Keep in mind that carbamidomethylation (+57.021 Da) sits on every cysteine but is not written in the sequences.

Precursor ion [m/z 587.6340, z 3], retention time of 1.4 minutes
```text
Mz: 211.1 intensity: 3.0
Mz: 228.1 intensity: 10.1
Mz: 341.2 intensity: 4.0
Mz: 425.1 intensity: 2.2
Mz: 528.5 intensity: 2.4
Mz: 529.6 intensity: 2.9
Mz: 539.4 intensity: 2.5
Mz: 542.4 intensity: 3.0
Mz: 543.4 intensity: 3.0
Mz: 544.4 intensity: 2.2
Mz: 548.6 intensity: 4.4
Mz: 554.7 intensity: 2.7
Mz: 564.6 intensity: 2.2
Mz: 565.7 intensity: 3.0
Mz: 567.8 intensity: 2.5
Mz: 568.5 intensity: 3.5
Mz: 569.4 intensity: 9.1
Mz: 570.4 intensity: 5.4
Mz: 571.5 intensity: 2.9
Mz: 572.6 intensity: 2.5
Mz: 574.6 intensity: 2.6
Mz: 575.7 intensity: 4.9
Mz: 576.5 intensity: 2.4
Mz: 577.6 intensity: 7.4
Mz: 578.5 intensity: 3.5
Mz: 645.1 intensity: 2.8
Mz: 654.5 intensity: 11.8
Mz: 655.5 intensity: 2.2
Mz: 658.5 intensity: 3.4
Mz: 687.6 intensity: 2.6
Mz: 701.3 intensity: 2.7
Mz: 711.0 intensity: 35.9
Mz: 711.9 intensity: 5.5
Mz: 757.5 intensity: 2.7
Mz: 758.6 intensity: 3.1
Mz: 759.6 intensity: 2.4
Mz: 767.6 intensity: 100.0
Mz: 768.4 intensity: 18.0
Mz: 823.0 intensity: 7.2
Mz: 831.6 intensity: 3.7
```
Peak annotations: 539.4 is y8++ | 654.5 is y10++ | 711.0 is y11++ | 767.6 is y12++ | 228.1 is b2+ | 341.2 is b3+ | 569.4 is b5+
Rank 1: VQILDDFNDLYHLR (confidence 0.99)
Mods: none
Calculated monoisotopic mass: 1759.8893 Da
Bonds covered: 5 of 13

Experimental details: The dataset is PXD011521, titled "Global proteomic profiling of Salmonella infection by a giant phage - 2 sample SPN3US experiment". The proteins underwent trypsin digestion. Mass spectrometer used: LTQ Orbitrap Velos. Low-resolution MS/MS; allow 0.5 m/z on fragment masses.